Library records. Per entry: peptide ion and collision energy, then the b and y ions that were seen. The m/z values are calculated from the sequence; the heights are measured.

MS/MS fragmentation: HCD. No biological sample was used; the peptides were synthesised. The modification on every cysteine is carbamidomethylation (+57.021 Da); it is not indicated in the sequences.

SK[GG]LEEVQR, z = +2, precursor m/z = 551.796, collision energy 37
773.415;100 y6
660.331;45 y5
531.289;18 y4
402.246;11 y3
175.119;10 y1
330.177;7 b2
303.178;6 y2
443.261;6 b3
508.280;3 y7^2+

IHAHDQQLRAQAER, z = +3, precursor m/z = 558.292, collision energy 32
711.863;100 y12^2+
676.345;46 y11^2+
251.150;26 b2
550.291;19 b9^2+
322.187;9 b3
607.815;9 y10^2+
175.119;7 y1
780.393;5 y13^2+
574.294;3 y5
749.879;2 b13^2+

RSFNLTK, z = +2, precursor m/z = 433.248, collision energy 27
618.336;100 b5
505.252;80 b4
147.113;70 y1
719.383;70 b6
248.160;50 y2
360.195;10 b6^2+

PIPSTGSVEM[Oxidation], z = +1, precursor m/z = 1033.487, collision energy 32
823.350;100 y8
295.096;17 y2
211.144;16 b2
394.164;12 y3
639.265;11 y6
538.218;7 y5
868.441;7 b9
166.053;6 y1
739.398;5 b8
481.196;4 y4
496.277;4 b5
726.297;4 y7
936.434;4 y9
308.197;2 b3
395.229;2 b4
553.298;2 b6

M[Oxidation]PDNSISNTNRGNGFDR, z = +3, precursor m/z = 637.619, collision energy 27
619.287;100 y11^2+
833.880;64 y15^2+
776.367;62 y14^2+
882.406;55 y16^2+
675.829;48 y12^2+
719.345;43 y13^2+
175.119;19 y1
245.095;17 b2
575.771;17 y10^2+
518.750;10 y9^2+
360.122;7 b3
468.226;7 y8^2+
474.165;5 b4
665.300;5 y6
561.197;2 b5

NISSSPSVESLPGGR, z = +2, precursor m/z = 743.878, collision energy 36
998.527;100 y10
1259.623;69 y13
228.134;58 b2
386.215;54 y4
586.331;31 y6
1172.591;29 y12
715.373;27 y7
1085.559;23 y11
901.474;16 y9
814.442;12 y8
315.166;11 b3
175.119;9 y1
499.299;8 y5
499.767;8 y10^2+
289.162;3 y3
232.140;2 y2

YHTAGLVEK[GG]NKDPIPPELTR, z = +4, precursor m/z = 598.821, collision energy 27
356.703;100 y6^2+
712.399;69 y6
840.939;33 b14^2+
615.346;31 y5
643.320;14 b6
301.130;13 b2
735.870;10 b12^2+
308.177;9 y5^2+
742.388;9 b7
784.397;9 b13^2+
402.177;4 b3
593.313;4 b15^3+
518.293;3 y4
523.267;3 b13^3+
560.962;3 b14^3+
871.431;3 b8
389.251;2 y3
530.236;2 b5
175.119;1 y1
490.916;1 b12^3+
583.988;1 y14^3+
678.357;1 b11^2+
825.944;1 y13^2+
1279.700;1 y11

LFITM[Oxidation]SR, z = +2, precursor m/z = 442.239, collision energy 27
623.318;100 y5
510.234;46 y4
261.160;38 b2
770.387;25 y6
409.186;6 y3
312.163;5 y5^2+
385.697;4 y6^2+
175.119;1 y1

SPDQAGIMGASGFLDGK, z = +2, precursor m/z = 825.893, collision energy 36
982.466;100 y10
851.426;94 y9
204.134;93 y2
300.119;85 b3
319.161;85 y3
432.245;74 y4
723.367;74 y7
185.092;56 b2
636.335;55 y6
428.178;54 b4
1152.572;52 y12
579.314;35 y5
1223.609;33 y13
556.236;30 b6
499.215;29 b5
147.113;25 y1
794.404;25 y8
669.320;9 b7
1095.550;9 y11

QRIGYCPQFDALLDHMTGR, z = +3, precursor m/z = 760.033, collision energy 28
829.398;100 y7
778.366;92 b6
668.809;85 b11^2+
716.314;85 y6
1023.980;85 b17^2+
601.287;54 y5
301.147;46 y5^2+
507.263;46 y9^2+
618.336;46 b5
750.867;46 y13^2+
633.290;38 b10^2+
942.483;38 y8
1003.478;38 b8
1128.547;38 y10
175.119;31 y1
502.243;31 b8^2+
1013.520;31 y9
333.188;23 y3
415.203;23 y7^2+
464.229;23 y4
471.745;23 y8^2+
1275.615;23 y11
564.777;15 y10^2+
638.311;15 y11^2+
725.351;15 b12^2+
232.140;8 y2
389.687;8 b6^2+
438.213;8 b7^2+

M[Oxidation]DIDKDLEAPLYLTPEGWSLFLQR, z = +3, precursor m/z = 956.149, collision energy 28
1232.642;100 y10
1047.466;33 b9
572.763;26 b10^2+
616.825;24 y10^2+
1333.690;21 y11
629.305;18 b11^2+
1006.547;18 y8
763.446;16 y6
1257.603;13 b11
710.837;11 b12^2+
524.237;9 b9^2+
667.349;9 y11^2+
563.330;8 y4
976.429;8 b8
1446.774;8 y12
416.262;7 y3
1135.589;7 y9
949.525;6 y7
175.119;5 y1
303.178;5 y2
376.154;5 b3
676.414;5 y5
817.903;5 b14^2+
1420.667;5 b12
263.070;4 b2
734.303;3 b6
767.379;3 b13^2+
847.387;3 b7
491.181;2 b4
1533.750;2 b13
1609.837;2 y13
488.718;1 b8^2+
866.429;1 b15^2+
910.491;1 y15^2+

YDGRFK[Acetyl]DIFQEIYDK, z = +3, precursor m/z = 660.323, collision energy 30
908.449;100 y14^2+
942.457;49 y7
924.421;48 b7
462.714;44 b7^2+
795.388;41 y6
667.330;33 y5
1037.505;31 b8
425.203;30 y3
538.287;20 y4
262.140;16 y2
850.936;15 y13^2+
147.113;14 y1
519.256;12 b8^2+
471.732;8 y7^2+
721.341;8 b11^2+
1184.573;8 b9
809.394;5 b6
279.098;4 b2
1170.568;4 y9
639.289;3 b5
656.820;3 b10^2+
1055.541;3 y8
398.198;2 y6^2+

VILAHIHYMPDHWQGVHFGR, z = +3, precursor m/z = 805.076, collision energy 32
672.358;100 y6
800.416;99 y7
213.160;95 b2
986.495;84 y8
1335.634;84 y11
883.902;76 y14^2+
534.340;74 b5
668.321;68 y11^2+
516.268;47 y4
647.424;47 b6
733.841;43 y12^2+
1123.554;43 y9
326.244;35 b3
1078.587;35 b9
1008.974;29 y16^2+
1101.034;27 y18^2+
175.119;26 y1
815.373;25 y13^2+
562.281;24 y9^2+
714.366;24 b12^2+
1466.675;23 y12
232.140;22 y2
379.209;22 y3
947.546;22 b8
940.444;21 y15^2+
1629.738;20 y13
474.277;18 b8^2+
615.336;17 y5
1290.666;16 b11
784.483;13 b7
1044.492;13 y17^2+
493.751;11 y8^2+
899.946;11 b15^2+
1766.797;11 y14